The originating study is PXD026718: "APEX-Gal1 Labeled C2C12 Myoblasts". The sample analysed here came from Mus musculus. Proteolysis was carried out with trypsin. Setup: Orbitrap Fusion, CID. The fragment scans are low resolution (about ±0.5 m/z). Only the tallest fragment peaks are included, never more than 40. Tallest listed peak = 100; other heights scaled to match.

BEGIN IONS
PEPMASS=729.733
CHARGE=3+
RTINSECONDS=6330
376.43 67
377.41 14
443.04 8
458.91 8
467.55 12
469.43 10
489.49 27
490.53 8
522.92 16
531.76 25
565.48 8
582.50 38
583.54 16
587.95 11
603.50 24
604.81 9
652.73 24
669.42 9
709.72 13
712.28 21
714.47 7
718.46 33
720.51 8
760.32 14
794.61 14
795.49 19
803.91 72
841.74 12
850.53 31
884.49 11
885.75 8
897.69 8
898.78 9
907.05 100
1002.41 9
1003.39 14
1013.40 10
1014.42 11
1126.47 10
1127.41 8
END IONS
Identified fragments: 376.43 = y1 +K[+229.1629], 489.49 = y2 +L, 603.50 = y3 +N, 467.55 = y6^2+ +SDQ, 587.95 = y8^2+ +IQ, 652.73 = y9^2+ +E, 709.72 = y10^2+ +N, 760.32 = y11^2+ +T, 803.91 = y12^2+ +S, 469.43 = b4, 582.50 = b5 +I, 669.42 = b6 +S, 884.49 = b8 +TN, 443.04 = b8^2+, 714.47 = y4-NH3, 794.61 = y12-H2O^2+, 565.48 = b5-NH3, 897.69 = b16-H2O^2+, 377.41 = y1 M+1, 490.53 = y2 M+1, 583.54 = b5 M+1
Candidates, best first:
- IINQISTNEIQSDQNLK[+229.1629], 99%
Formula: C90[13C]4H160N25[15N]O33
Monoisotopic mass: 2186.1746 Da
Share of listed intensity explained: 54%
Cleavages seen: 10 of 16
From protein: Angiopoietin-related protein 2 (Angptl2, Q9R045)
Precursor neutral mass: 2186.177 Da